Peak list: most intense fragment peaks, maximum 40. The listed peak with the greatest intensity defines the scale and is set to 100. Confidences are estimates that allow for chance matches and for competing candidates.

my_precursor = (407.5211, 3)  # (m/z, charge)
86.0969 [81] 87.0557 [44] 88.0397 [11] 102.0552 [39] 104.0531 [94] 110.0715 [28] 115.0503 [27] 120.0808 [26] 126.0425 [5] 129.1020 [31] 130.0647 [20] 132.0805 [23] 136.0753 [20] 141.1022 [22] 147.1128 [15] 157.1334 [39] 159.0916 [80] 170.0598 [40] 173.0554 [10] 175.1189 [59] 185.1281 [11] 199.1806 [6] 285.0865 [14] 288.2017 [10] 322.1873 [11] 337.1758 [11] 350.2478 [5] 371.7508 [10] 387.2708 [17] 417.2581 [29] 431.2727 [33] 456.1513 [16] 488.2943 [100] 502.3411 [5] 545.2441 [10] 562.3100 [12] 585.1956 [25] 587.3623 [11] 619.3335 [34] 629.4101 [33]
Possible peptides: {"WDGNEMAK[+114.0429]R": "99%"}
Mods: a diglycine remnant of ubiquitin on K8
Formula: C50H77N17O17S
Precursor error: +0.9 ppm
Intensity explained: 47%
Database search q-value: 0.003
Protein: BRISC and BRCA1-A complex member 2 (Babam2, Q8K3W0)
Location: 353-361
Precursor neutral mass: 1219.541 Da
Stretches of unproven order: W1-E5
Explained peaks: 175.1189 is y1, 417.2581 is y2, 488.2943 is y3, 619.3335 is y4, 456.1513 is b4-NH3, 585.1956 is b5-NH3, 87.0557 is N immonium, 88.0397 is D immonium, 102.0552 is E immonium, 104.0531 is M immonium, 159.0916 is W immonium

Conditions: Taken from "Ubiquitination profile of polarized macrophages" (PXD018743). This sample is of Mus musculus origin. Recorded for this sample: material: macrophages; treatment: lipopolysaccharide; extract: K-ε-GG ubiquitin remnant peptide enrichment. Digest: trypsin. MS2 spectra: HCD, acquired on Q Exactive.